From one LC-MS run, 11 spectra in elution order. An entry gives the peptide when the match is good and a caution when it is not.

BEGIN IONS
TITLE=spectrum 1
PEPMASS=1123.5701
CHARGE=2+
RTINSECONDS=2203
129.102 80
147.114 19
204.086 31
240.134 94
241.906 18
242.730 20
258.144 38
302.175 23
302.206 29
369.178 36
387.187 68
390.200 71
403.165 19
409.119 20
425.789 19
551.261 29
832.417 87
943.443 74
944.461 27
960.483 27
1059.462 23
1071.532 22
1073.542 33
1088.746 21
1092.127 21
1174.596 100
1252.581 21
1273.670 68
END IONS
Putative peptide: EKETGVEQAVTIQGASNLNEK with an M+1 precursor
Confidence: fairly confident, 90%
Matched intensity: 72% | Bond coverage: 9 of 20 | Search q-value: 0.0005 | Measured neutral mass: 2245.126 Da (M+1 peak)
Ions assigned: 1174.596 [y11]; 240.134 [b2-H2O]; 832.417 [y8]; 129.102 [y1-H2O]; 943.443 [y9-NH3]; 390.200 [y3]; 387.187 [b3]; 1273.670 [y12]; 258.144 [b2]; 369.178 [b3-H2O]; 1073.542 [y10]; 960.483 [y9]; 1071.532 [b10]; 147.114 [y1]

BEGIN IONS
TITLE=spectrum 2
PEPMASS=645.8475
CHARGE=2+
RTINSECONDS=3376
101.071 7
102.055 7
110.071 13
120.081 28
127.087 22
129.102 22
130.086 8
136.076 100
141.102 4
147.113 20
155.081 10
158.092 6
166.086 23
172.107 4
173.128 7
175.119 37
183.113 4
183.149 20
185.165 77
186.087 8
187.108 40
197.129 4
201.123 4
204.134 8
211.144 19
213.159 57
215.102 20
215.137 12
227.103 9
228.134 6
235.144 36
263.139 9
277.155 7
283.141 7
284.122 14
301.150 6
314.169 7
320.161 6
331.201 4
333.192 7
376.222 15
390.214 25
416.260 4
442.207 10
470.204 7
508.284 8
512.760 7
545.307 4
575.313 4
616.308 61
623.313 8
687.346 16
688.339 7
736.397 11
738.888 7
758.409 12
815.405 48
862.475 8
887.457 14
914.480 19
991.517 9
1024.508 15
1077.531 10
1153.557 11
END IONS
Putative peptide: VIYVGAAPEGWK with an M+1 precursor
Confidence: confident, 99%
Matched intensity: 56% | Bond coverage: 8 of 11 | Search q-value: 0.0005 | Measured neutral mass: 1289.680 Da (M+1 peak)
Ions assigned: 136.076 [immonium Y]; 185.165 [a2]; 616.308 [y5]; 213.159 [b2]; 815.405 [y8]; 235.144 [YV-CO internal]; 390.214 [y3]; 129.102 [y1-H2O]; 147.113 [y1]; 914.480 [y9]; 687.346 [y6]; 376.222 [b3]; 284.122 [PEG internal]; 1077.531 [y10]; 263.139 [YV internal]; 227.103 [PE internal]; 130.086 [y1-NH3]; 277.155 [IY internal]; 333.192 [y2]; 102.055 [immonium E]; 470.204 [PEGW internal]; 320.161 [YVG internal]; 228.134 [VGA internal]

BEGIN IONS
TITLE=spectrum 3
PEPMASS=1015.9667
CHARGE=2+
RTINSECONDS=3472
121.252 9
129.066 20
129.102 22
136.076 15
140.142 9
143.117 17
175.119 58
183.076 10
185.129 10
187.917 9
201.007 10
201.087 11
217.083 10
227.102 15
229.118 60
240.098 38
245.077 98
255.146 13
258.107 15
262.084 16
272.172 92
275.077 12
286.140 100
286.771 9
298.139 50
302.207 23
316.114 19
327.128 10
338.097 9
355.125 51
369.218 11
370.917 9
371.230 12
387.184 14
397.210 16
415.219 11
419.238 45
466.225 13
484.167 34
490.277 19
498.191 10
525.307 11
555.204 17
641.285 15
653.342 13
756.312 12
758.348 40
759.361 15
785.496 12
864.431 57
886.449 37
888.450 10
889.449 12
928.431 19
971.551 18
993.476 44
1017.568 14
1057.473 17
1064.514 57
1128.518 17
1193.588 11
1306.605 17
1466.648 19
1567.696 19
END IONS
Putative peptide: IDGITC[+57.0215]NQAEGAM[+15.9949]YAFPR with an M+1 precursor
Confidence: fairly confident, 95%
Matched intensity: 48% | Bond coverage: 10 of 17 | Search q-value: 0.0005 | Measured neutral mass: 2029.919 Da (M+1 peak)
Ions assigned: 286.140 [b3]; 272.172 [y2]; 229.118 [b2]; 175.119 [y1]; 864.431 [y8-CH4SO]; 1064.514 [y10-CH4SO]; 419.238 [y3]; 993.476 [y9-CH4SO]; 240.098 [AEG-H2O internal]; 490.277 [y4]; 928.431 [y8]; 1567.696 [y14-CH4SO]; 1466.648 [y13-CH4SO]; 1128.518 [y10]; 1057.473 [y9]; 258.107 [AEG internal]; 136.076 [immonium Y]; 387.184 [DGIT internal]; 653.342 [y5]; 255.146 [y2-NH3]

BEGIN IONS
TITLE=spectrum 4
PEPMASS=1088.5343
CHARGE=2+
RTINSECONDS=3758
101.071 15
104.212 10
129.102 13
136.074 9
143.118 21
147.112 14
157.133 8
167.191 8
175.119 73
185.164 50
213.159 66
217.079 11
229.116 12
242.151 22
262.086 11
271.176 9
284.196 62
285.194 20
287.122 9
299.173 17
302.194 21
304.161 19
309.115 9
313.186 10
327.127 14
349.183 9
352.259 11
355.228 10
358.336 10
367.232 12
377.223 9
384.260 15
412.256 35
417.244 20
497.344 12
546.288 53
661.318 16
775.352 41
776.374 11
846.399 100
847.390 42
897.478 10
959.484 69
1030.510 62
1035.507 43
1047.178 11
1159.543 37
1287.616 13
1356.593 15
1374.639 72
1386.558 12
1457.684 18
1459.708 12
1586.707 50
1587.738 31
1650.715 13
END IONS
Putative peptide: VLAAGIEM[+15.9949]SQEALANDEIER with an M+1 precursor
Confidence: confident, 99%
Matched intensity: 63% | Bond coverage: 17 of 19 | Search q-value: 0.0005 | Measured neutral mass: 2175.054 Da (M+1 peak)
Ions assigned: 846.399 [y7]; 175.119 [y1]; 1374.639 [y12]; 959.484 [y8]; 213.159 [b2]; 284.196 [b3]; 1030.510 [y9]; 546.288 [y4]; 185.164 [a2]; 775.352 [y6]; 1159.543 [y10]; 412.256 [b5]; 242.151 [AGI internal]; 417.244 [y3]; 304.161 [y2]; 1457.684 [y13-CH4SO]; 661.318 [y5]; 101.071 [immonium Q]; 384.260 [a5]; 1287.616 [y11]; 1650.715 [y14]; 355.228 [b4]; 313.186 [LAAG internal]

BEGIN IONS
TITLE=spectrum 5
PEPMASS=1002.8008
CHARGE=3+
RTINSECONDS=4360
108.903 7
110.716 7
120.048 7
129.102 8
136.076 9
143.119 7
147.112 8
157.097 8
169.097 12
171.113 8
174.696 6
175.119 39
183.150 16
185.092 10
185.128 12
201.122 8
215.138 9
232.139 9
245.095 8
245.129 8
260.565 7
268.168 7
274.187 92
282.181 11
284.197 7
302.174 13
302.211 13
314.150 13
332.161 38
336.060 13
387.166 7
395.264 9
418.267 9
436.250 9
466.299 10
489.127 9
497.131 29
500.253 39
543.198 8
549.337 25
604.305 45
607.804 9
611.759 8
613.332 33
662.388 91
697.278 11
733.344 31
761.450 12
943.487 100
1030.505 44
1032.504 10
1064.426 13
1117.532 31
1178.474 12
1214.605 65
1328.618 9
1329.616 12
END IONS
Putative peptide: IAM[+15.9949]PALPSFGGGGGASSSDN[+0.9840]PSSPLESQDVR with an M+1 precursor
Confidence: leaning, 80%
Other candidates: IAM[+15.9949]PALPSFGGGGGASSSDNPSSPLESQDVR with an M+2 precursor (doubtful, 10%)
Deamidation and a 13C precursor both add about 1 Da.
Measured neutral mass: 3005.381 Da (M+1 peak)
Ions assigned, assuming the first: 943.487 [y8]; 274.187 [y2]; 1214.605 [y11]; 604.305 [y5]; 1030.505 [y9]; 500.253 [b5]; 175.119 [y1]; 332.161 [b3]; 613.332 [b6]; 733.344 [y6]; 1117.532 [y10]; 549.337 [b6-CH4SO]; 314.150 [b3-H2O]; 1329.616 [y12]; 185.128 [b2]; 169.097 [PA internal]; 282.181 [PAL internal]; 185.092 [PS internal]; 607.804 [y11^2]; 1328.618 [y28-H2O^2]; 157.097 [PS-CO internal]; 245.095 [M[+15.9949]P internal]; 387.166 [AM[+15.9949]PA internal]

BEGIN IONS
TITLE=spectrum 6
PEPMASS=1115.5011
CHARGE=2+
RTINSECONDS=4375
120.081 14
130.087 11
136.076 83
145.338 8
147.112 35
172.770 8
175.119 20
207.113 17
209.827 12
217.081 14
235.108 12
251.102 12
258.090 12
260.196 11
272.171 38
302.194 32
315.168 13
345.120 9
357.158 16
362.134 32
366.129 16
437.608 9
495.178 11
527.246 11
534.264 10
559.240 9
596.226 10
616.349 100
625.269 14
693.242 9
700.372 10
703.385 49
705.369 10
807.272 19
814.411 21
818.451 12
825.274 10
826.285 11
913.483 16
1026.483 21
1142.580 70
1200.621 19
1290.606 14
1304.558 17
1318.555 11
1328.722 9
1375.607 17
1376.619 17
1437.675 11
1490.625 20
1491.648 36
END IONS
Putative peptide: SFENFIDAC[+57.0215]C[+57.0215]AVNAGTAQPR with an M+2 precursor
Confidence: confident, 99%
Matched intensity: 23% | Bond coverage: 10 of 19 | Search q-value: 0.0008 | Measured neutral mass: 2228.988 Da (M+2 peak)
Ions assigned: 272.171 [y2]; 814.411 [y8]; 1490.625 [y14]; 175.119 [y1]; 207.113 [a2]; 1376.619 [y13 isotope]; 1375.607 [y13]; 1304.558 [y12]; 913.483 [y9]; 120.081 [immonium F]; 625.269 [b5]; 235.108 [b2]; 700.372 [y7]

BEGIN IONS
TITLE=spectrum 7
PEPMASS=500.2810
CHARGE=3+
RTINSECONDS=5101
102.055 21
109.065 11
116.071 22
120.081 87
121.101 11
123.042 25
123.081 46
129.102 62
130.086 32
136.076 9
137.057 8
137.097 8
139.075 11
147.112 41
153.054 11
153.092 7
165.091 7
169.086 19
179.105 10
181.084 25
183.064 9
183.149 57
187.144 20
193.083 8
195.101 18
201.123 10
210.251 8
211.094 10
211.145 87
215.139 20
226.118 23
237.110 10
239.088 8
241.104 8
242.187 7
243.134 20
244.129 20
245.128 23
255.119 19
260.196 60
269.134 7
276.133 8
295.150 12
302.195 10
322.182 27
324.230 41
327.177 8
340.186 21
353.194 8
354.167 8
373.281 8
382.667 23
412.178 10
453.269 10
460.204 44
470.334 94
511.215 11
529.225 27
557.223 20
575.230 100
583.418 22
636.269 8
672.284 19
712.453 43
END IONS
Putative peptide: DKTDDPLELPLLK with an M+2 precursor
Confidence: confident, 99%
Matched intensity: 47% | Bond coverage: 10 of 12 | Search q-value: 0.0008 | Measured neutral mass: 1497.821 Da (M+2 peak)
Ions assigned: 575.230 [b5]; 470.334 [y4]; 129.102 [y1-H2O]; 260.196 [y2]; 460.204 [b4]; 712.453 [y6]; 324.230 [LPL internal]; 147.112 [y1]; 130.086 [y1-NH3]; 226.118 [b2-H2O]; 583.418 [y5]; 102.055 [immonium E]; 340.186 [PLE internal]; 244.129 [b2]; 187.144 [y3^2]; 557.223 [b5-H2O]; 672.284 [b6]; 453.269 [PLEL internal]; 373.281 [y3]; 242.187 [y2-H2O]

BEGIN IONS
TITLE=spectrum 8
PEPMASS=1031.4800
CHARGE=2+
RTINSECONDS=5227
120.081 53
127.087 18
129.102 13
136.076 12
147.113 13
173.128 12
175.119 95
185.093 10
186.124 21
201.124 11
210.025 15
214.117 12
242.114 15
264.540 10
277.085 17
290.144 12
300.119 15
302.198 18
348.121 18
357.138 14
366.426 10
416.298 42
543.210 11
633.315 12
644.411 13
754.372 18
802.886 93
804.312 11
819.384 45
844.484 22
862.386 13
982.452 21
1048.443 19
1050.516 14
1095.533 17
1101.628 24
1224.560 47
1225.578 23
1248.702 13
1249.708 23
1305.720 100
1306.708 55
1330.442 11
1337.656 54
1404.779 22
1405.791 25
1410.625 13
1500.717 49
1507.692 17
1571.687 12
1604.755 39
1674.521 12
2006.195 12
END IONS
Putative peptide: NVM[+15.9949]EAYIELYGETIEDR with an M+1 precursor
Confidence: confident, 99%
Matched intensity: 32% | Bond coverage: 10 of 16 | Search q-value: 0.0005 | Measured neutral mass: 2060.945 Da (M+1 peak)
Ions assigned: 175.119 [y1]; 1337.656 [y11]; 1500.717 [y12]; 1224.560 [y10]; 819.384 [y7]; 982.452 [y8]; 186.124 [a2]; 348.121 [M[+15.9949]EA internal]; 1095.533 [y9]; 1410.625 [b12-H2O]; 136.076 [immonium Y]; 633.315 [y5]; 290.144 [y2]; 214.117 [b2]

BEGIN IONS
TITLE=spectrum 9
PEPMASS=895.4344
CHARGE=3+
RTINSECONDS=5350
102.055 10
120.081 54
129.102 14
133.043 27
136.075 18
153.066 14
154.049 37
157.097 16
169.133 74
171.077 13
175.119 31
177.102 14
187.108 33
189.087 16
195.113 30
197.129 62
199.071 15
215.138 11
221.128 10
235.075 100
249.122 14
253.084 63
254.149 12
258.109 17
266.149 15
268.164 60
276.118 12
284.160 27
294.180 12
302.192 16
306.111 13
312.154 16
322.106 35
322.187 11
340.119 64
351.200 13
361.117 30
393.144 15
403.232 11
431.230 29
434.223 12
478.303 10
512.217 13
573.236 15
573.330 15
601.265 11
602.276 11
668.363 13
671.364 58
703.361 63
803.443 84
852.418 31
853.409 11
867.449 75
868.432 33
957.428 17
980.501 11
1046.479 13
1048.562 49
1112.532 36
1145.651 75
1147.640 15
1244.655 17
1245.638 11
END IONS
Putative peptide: DVPVAYLTC[+57.0215]NGSPPVGSTPSLM[+15.9949]TFR with an M+2 precursor
Confidence: tentative, 50%
Other candidates: DVPVAYLTC[+57.0215]N[+0.9840]GSPPVGSTPSLM[+15.9949]TFR with an M+1 precursor (tentative, 40%)
Deamidation and a 13C precursor both add about 1 Da.
Measured neutral mass: 2683.281 Da (M+2 peak)
Ions assigned, assuming the first: 803.443 [y7-CH4SO]; 703.361 [y13^2]; 268.164 [PVA internal]; 671.364 [y13-CH4SO^2]; 120.081 [immonium F]; 1112.532 [y10]; 187.108 [a2]; 175.119 [y1]; 431.230 [PVAY internal]; 133.043 [immonium C(cam)]; 284.160 [a3]; 136.075 [immonium Y]; 1244.655 [y12-CH4SO]; 312.154 [b3]; 351.200 [PPVG internal]; 294.180 [PPV internal]; 434.223 [y7^2]; 254.149 [PVG internal]; 322.187 [y2]

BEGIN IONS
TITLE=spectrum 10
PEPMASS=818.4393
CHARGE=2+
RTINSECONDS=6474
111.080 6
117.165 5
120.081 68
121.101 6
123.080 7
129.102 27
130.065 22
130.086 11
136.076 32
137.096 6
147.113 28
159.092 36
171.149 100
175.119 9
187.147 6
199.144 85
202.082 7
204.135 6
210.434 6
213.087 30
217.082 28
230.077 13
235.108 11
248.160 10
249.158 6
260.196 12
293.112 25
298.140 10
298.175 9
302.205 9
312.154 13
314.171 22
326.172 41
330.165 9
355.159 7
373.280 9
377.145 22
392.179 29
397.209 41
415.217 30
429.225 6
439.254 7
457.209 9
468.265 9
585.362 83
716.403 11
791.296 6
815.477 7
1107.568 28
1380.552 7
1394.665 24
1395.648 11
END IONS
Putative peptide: VVDTIYEVMPDILK with an M+1 precursor
Confidence: confident, 99%
Matched intensity: 67% | Bond coverage: 10 of 13 | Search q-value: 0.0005 | Measured neutral mass: 1634.864 Da (M+1 peak)
Ions assigned: 171.149 [a2]; 199.144 [b2]; 585.362 [y5]; 326.172 [PDI internal]; 397.209 [b4-H2O]; 136.076 [immonium Y]; 213.087 [PD internal]; 415.217 [b4]; 392.179 [YEV internal]; 147.113 [y1]; 217.082 [DT internal]; 1107.568 [y9]; 129.102 [y1-H2O]; 293.112 [YE internal]; 314.171 [b3]; 312.154 [DTI-H2O internal]; 260.196 [y2]; 130.086 [y1-NH3]; 716.403 [y6]; 457.209 [EVMP internal]; 330.165 [DTI internal]; 373.280 [y3]; 439.254 [PDIL internal]; 815.477 [y7]

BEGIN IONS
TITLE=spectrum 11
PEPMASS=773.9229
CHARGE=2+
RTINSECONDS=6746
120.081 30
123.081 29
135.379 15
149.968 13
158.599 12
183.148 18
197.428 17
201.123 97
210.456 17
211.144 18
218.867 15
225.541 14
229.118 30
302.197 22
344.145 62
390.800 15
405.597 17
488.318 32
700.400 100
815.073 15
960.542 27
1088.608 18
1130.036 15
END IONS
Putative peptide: DLDIQFLPDSIIR with an M+2 precursor
Confidence: confident, 99%
Matched intensity: 67% | Bond coverage: 6 of 12 | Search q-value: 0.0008 | Measured neutral mass: 1545.831 Da (M+2 peak)
Ions assigned: 700.400 [y6]; 201.123 [a2]; 344.145 [b3]; 488.318 [y4]; 120.081 [immonium F]; 229.118 [b2]; 960.542 [y8]; 211.144 [LP internal]; 1088.608 [y9]; 183.148 [LP-CO internal]

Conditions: Sampled organism(s): Phaeodactylum tricornutum. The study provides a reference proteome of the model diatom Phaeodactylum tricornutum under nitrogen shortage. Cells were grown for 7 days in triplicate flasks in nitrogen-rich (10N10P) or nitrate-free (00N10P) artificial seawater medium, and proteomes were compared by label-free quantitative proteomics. 20 µg protein stacked in NuPAGE gel, in-gel trypsin digestion, tip-based strong cation exchange into 4 fractions, C18 desalting; nanoLC (Reprosil C18, 140 min gradient) on Q Exactive HF, data-dependent MS/MS. Experimental condition: strain: Pt1 CCMP2561; material: cells; time: 7 days. The peptides come from proteins digested with trypsin. The measurements used Q Exactive HF as the mass spectrometer and HCD for fragmentation.